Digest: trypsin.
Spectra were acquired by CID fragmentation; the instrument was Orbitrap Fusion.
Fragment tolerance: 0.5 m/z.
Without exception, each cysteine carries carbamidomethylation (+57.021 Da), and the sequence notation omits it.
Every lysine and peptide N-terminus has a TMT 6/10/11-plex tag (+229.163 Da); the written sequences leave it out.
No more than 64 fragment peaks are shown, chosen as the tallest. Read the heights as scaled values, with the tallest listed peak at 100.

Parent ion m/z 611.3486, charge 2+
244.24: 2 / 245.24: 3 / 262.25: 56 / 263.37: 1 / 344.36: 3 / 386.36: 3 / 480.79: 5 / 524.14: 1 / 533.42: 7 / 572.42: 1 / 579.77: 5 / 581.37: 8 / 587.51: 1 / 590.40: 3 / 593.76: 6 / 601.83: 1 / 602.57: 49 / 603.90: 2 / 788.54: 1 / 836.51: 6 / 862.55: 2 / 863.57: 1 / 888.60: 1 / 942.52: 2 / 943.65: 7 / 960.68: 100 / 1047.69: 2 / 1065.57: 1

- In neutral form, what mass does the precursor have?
  Multiplying (m/z − 1.00728) by 2 gives a neutral mass of 1220.683 Da.

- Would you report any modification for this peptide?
  No, none to report.

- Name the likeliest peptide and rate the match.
    RGFVVGDSR [near certain]

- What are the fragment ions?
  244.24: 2 [none] / 245.24: 3 [y2-NH3] / 262.25: 56 [y2] / 263.37: 1 [none] / 344.36: 3 [none] / 386.36: 3 [b1] / 480.79: 5 [b7++] / 524.14: 1 [none] / 533.42: 7 [y5] / 572.42: 1 [b3-H2O] / 579.77: 5 [none] / 581.37: 8 [none] / 587.51: 1 [none] / 590.40: 3 [b3] / 593.76: 6 [none] / 601.83: 1 [none] / 602.57: 49 [precursor-H2O++] / 603.90: 2 [none] / 788.54: 1 [b5] / 836.51: 6 [y8] / 862.55: 2 [none] / 863.57: 1 [none] / 888.60: 1 [none] / 942.52: 2 [none] / 943.65: 7 [b7-NH3] / 960.68: 100 [b7] / 1047.69: 2 [b8] / 1065.57: 1 [none]

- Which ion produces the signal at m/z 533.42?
  Ion: y5. m/z: 533.42. Corresponds to the last 5 residues (VGDSR), charge 1+.

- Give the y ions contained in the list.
  y2, y5 and y8.

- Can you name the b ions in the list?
  b1, b3, b5, b7 and b8.

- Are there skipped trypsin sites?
  Missed cleavages: 1; C-terminal to R1.